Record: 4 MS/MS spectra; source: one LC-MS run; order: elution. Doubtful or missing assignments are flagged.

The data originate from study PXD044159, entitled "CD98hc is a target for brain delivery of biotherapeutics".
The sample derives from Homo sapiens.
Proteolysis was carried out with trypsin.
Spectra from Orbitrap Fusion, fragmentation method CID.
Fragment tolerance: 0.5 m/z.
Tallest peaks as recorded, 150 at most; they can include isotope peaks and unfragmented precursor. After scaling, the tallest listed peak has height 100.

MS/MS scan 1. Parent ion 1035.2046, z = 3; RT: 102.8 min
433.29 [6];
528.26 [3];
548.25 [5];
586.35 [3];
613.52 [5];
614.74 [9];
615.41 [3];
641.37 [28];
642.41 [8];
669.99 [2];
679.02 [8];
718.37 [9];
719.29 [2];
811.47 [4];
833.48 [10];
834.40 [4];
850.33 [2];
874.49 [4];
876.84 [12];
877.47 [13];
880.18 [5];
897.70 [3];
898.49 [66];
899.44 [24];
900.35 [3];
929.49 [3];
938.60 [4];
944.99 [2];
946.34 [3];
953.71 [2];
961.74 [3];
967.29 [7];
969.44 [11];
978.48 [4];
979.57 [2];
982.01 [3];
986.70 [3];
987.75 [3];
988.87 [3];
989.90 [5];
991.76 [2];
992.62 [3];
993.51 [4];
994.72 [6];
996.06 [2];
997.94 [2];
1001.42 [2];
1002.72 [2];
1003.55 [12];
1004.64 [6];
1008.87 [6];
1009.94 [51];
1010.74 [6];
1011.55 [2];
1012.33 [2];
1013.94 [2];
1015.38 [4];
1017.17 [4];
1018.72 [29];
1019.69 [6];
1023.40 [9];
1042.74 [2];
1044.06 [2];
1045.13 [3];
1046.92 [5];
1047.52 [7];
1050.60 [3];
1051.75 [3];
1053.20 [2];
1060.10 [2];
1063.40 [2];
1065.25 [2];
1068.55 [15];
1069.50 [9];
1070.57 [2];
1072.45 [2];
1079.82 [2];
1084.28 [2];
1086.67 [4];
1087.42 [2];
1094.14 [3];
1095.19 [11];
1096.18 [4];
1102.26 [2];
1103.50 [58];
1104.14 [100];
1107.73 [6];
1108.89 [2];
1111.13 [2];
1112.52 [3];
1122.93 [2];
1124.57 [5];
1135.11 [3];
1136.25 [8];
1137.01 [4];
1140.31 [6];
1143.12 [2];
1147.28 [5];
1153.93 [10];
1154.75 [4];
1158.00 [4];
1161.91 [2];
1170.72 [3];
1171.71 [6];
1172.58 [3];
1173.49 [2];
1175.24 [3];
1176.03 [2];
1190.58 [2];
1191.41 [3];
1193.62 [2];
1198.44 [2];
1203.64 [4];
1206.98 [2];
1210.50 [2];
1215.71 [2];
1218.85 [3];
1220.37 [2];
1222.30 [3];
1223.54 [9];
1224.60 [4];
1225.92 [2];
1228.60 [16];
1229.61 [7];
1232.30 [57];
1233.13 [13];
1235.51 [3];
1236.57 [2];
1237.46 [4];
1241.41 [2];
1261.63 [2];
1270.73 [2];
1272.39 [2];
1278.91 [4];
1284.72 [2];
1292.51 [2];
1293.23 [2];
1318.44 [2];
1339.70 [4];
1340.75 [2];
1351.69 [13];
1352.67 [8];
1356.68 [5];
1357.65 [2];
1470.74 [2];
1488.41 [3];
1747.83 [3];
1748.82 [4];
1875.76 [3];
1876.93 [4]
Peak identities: b8 at 898.49 | y21^2 at 1103.50 | y24^2 at 1232.30 | y19-H2O^2 or y19-NH3^2 at 1009.94 | y19^2 at 1018.72 | b5 at 641.37 | b8 13C at 899.44 | y11 at 1228.60 | b10 at 1068.55 | y16^2 at 877.47 | b13 at 1351.69 | y8 at 1003.55 | y6 at 833.48 | b10 13C at 1069.50 | y5 at 718.37 | y24-NH3^2 or y24-H2O^2 at 1223.54 | y11^2 at 614.74 | b23^2 at 1136.25 | b5 13C at 642.41 | b13 13C at 1352.67 | y11 13C at 1229.61 | y8 13C at 1004.64 | y10 at 1171.71 | y2 at 433.29 | y3 at 548.25 | y12 at 1356.68 | b9-H2O at 993.51 | b17 13C at 1748.82 | y12-NH3 at 1339.70 | y6 13C at 834.40 | b7 at 811.47 | b17 at 1747.83 | y10 13C at 1172.58 | b4 at 528.26 | y12 13C at 1357.65 | b24^2 at 1193.62 | y5 13C at 719.29 | y12-NH3 13C at 1340.75
ID: (+229.16)-GPSGLP(+15.99)GSP(+15.99)GP(+15.99)P(+15.99)GP(+15.99)P(+15.99)GIQGPAGLDGLDGK(+229.16)
Estimated probability: 0.75

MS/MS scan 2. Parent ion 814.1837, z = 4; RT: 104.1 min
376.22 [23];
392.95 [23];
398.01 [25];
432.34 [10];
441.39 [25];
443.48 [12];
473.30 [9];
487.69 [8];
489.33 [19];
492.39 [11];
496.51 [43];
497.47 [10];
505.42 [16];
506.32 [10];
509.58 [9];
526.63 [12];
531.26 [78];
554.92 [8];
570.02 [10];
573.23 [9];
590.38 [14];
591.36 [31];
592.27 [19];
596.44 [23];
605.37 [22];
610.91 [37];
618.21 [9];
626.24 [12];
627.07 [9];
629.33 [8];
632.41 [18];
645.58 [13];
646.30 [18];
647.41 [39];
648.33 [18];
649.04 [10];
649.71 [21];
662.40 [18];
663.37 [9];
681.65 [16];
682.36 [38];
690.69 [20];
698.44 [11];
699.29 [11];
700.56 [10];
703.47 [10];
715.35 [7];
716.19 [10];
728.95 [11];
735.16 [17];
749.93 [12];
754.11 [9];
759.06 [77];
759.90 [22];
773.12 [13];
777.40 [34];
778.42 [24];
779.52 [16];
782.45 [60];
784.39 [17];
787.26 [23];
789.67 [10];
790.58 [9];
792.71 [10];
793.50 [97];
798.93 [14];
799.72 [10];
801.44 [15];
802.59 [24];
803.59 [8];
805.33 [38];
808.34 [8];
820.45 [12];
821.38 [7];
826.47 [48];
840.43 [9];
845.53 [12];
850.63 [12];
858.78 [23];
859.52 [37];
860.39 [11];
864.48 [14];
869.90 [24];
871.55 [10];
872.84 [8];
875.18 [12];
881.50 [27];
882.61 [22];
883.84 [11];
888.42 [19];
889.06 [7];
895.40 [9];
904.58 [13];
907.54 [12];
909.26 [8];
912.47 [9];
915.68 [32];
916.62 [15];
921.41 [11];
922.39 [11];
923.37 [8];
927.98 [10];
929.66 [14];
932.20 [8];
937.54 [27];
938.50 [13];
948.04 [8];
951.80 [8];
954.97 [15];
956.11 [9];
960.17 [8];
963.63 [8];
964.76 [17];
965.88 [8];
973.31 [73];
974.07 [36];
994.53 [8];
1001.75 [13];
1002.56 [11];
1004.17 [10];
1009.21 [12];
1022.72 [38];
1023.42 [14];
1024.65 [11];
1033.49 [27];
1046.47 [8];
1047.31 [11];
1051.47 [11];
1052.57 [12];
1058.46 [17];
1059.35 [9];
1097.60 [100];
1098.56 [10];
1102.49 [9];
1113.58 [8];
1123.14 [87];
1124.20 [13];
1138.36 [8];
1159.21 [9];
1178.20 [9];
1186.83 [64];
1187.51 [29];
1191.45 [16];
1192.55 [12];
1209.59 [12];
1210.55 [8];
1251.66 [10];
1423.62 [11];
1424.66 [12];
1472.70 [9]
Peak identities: y11^2 at 759.06 | y15^2 at 973.31 | b20^2 at 1186.83 | y21^3 at 826.47 | y4 at 647.41 | y16^2 at 1022.72 | y16^3 at 682.36 | y14^3 at 610.91 | b5 at 777.40 | y14^2 at 915.68 | b3 at 591.36 | y6 at 881.50 | b8-H2O at 1033.49 | b6 or b16^2 at 937.54 | y1 at 376.22 | y2 at 489.33 | b4 at 662.40 | y4 13C at 648.33 | y5 at 784.39 | y6-NH3 or y22^3 at 864.48 | y3 at 590.38 | b17^2 at 1001.75 | b10 at 1209.59 | b12 13C at 1424.66 | b12 at 1423.62 | b8 at 1051.47 | y9 at 1251.66 | b4 13C at 663.37 | b10 13C at 1210.55 | b7 at 994.53 | y12^2 at 808.34 | b19-H2O^2 at 1113.58
ID: (+229.16)-YVVADC(+57.02)GGGTVDLTVHQLEQPHGTLK(+229.16) as its M+1 isotope
Estimated probability: 0.75
Could also be: (+229.16)-YVVADC(+57.02)GGGTVDLTVHQ(+0.98)LEQPHGTLK(+229.16) 0.10

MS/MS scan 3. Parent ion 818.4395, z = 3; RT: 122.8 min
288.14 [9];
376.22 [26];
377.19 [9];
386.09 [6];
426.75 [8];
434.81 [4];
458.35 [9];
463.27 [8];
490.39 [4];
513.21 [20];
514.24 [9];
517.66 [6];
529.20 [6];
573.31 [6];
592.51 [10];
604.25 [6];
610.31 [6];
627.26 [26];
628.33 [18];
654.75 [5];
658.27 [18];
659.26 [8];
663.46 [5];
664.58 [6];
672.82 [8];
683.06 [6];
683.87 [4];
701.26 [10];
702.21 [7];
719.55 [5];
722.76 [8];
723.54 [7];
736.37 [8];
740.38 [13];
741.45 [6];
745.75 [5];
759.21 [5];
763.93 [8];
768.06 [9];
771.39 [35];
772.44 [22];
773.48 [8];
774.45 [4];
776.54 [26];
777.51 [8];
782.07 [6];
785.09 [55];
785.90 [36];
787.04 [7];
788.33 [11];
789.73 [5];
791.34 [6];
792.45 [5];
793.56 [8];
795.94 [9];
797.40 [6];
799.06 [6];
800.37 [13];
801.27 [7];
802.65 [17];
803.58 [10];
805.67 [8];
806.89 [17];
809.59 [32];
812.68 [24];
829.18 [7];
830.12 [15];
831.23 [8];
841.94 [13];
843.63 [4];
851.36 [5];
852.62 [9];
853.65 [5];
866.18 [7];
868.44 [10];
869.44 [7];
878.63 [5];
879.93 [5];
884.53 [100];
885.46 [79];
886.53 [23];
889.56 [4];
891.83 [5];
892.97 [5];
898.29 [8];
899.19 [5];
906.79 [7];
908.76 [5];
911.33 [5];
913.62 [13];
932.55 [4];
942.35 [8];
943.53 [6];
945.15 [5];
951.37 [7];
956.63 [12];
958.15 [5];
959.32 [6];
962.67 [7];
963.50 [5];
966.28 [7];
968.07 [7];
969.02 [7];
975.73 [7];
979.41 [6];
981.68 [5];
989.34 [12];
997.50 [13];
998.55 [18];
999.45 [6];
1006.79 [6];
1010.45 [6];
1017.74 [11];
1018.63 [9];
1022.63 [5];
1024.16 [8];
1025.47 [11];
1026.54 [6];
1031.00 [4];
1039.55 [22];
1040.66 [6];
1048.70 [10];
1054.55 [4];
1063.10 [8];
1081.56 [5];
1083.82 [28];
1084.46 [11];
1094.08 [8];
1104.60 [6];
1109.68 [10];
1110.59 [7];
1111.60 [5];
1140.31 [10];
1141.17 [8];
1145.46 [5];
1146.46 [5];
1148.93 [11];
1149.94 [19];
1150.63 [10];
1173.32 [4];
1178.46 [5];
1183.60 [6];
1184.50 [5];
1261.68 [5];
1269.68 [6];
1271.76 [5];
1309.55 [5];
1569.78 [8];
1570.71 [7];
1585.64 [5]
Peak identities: b6 at 884.53 | y10^2 at 785.09 | b5 at 771.39 | y3 at 627.26 | y1 at 376.22 | p-H2O^3 at 812.68 | b15^2 at 1039.55 | b5 13C at 772.44 | y2 at 513.21 | y14^2 at 998.55 | b4 at 658.27 | y6 at 997.50 | y11^2 at 841.94 | y4 at 740.38 | y5 at 868.44 | y7^2 at 592.51 | y1 13C at 377.19 | y2 13C at 514.24 | b2 at 458.35 | y10 at 1569.78 | y15^2 at 1063.10 | b4 13C at 659.26 | y10 13C at 1570.71 | y3-NH3 at 610.31 | y4 13C at 741.45 | y7 at 1183.60 | b3 at 529.20 | y7 13C at 1184.50 | b11 at 1585.64
ID: (+229.16)-VEAELLPQ(+0.98)C(+57.02)WEQINHK(+229.16)
Estimated probability: 0.80
Could also be: (+229.16)-VEAELLPQC(+57.02)WEQIN(+0.98)HK(+229.16) 0.05

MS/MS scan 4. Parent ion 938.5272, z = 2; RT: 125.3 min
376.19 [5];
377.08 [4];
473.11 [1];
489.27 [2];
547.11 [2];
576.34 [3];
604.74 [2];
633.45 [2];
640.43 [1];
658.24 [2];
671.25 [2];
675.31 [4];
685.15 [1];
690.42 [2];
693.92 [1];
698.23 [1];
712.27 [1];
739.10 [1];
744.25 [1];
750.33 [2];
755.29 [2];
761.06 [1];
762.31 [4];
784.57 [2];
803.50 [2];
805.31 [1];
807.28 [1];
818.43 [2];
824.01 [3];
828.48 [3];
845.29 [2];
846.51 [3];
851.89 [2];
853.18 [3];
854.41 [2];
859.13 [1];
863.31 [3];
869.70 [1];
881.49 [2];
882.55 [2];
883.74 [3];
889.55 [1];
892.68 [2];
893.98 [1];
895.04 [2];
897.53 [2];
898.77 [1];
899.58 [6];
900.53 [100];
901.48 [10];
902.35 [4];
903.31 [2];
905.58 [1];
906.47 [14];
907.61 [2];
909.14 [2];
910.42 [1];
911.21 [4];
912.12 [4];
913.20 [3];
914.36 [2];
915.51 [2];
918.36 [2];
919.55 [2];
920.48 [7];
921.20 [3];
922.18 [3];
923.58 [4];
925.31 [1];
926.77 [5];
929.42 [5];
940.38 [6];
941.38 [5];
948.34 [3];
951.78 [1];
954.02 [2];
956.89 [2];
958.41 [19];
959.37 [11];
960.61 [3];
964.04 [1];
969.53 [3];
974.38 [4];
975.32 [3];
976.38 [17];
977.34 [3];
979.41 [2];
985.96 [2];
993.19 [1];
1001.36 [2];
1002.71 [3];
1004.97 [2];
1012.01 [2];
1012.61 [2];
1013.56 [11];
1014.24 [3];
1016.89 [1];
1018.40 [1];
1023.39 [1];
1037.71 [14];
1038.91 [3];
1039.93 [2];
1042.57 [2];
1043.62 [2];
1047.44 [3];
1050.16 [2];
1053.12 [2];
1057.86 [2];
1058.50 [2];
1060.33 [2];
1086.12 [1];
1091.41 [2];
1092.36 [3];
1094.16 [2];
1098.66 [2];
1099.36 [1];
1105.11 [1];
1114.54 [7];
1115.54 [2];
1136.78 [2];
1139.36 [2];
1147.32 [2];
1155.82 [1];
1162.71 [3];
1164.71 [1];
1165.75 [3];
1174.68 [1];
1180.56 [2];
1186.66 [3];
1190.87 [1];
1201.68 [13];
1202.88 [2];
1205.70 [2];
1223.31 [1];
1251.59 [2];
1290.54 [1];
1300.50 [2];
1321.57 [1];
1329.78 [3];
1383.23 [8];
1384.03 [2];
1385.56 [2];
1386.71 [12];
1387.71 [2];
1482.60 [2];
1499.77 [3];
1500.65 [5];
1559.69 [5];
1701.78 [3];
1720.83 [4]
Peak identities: y6 at 900.53 | b9-H2O at 958.41 | b9 at 976.38 | y9 at 1201.68 | y11 at 1386.71 | y7 at 1013.56 | y6 13C at 901.48 | y8 at 1114.54 | p-H2O^2 at 929.42 | y1 at 376.19 | b14 at 1500.65 | b3 at 377.08 | b6 at 675.31 | b7 at 762.31 | y13^2 at 824.01 | y10 at 1329.78 | y3 at 576.34 | y12 at 1499.77 | b11 at 1186.66 | b9 13C at 977.34 | b8 at 863.31 | y4 at 690.42 | y12^2 at 750.33 | b8-H2O at 845.29 | y14^2 at 881.49 | y11 13C at 1387.71 | y8 13C at 1115.54 | y9 13C at 1202.88
ID: NDFIGQSTIPLNSLK(+229.16)
Estimated probability: 0.99